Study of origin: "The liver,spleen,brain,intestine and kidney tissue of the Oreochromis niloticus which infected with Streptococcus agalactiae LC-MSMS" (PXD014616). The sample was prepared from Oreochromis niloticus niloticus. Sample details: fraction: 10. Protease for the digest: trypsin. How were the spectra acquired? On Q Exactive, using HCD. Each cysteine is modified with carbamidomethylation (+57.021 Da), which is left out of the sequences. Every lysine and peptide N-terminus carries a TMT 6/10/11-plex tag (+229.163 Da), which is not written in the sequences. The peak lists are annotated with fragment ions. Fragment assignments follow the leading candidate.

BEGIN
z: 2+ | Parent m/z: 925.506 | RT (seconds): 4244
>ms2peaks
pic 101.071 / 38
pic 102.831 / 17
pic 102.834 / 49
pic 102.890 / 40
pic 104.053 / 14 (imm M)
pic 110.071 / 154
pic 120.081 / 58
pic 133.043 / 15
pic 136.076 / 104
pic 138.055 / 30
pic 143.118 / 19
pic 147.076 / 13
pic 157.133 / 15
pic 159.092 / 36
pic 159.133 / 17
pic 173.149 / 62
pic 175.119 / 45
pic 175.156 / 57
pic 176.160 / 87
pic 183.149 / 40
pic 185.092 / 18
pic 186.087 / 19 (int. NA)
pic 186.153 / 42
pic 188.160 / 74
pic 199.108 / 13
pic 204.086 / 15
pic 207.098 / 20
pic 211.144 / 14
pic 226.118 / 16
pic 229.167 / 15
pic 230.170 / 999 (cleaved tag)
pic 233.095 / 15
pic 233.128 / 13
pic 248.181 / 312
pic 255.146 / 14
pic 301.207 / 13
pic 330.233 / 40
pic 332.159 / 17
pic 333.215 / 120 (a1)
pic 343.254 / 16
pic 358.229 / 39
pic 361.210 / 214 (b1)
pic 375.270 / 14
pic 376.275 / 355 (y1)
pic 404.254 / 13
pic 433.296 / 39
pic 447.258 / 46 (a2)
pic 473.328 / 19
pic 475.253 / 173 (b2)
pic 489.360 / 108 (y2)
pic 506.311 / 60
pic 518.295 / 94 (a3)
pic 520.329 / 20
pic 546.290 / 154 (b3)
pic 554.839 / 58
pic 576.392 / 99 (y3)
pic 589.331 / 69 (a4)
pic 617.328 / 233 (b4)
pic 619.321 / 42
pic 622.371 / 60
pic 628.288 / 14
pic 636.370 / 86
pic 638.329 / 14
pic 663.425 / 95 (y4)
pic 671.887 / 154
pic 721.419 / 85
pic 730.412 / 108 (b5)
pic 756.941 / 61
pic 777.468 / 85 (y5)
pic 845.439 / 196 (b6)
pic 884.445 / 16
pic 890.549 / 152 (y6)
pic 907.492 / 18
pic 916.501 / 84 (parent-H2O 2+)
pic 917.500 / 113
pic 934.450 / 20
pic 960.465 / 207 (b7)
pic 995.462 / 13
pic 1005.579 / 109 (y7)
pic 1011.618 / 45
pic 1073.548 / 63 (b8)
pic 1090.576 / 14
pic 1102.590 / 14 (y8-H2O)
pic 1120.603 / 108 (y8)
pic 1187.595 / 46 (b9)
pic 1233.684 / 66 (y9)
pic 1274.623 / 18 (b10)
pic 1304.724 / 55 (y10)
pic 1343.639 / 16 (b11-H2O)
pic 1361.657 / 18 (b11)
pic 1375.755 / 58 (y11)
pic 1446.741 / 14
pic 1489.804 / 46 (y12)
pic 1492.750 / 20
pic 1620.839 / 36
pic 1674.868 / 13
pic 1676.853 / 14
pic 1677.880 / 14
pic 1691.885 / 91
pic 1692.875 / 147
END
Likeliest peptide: MNAALDDLNSSLK (0.99)
Chemical formula: C73[13C]8H138N18[15N]2O26S
Matched intensity: 59%
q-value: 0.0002
Precursor neutral mass: 1848.997 Da
Order not shown by the fragments: none